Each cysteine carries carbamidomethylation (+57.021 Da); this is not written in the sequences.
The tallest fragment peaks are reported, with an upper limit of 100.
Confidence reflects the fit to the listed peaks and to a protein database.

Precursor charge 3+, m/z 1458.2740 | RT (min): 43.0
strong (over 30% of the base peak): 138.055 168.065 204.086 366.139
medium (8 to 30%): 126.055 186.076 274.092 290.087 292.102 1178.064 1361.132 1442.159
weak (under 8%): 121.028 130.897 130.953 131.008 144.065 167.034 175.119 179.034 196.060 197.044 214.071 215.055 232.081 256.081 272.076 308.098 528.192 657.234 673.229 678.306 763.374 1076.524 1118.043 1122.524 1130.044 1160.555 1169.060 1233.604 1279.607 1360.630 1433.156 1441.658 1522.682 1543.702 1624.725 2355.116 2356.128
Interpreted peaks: none
Plausible peptides: no confident match

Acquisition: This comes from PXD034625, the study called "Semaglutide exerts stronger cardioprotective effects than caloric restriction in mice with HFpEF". Species sampled: Mus musculus. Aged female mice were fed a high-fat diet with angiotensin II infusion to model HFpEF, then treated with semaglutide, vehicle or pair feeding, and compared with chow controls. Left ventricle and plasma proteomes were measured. Sample details: material: blood plasma. Proteolytic enzyme: trypsin. Peptide fragmentation: HCD.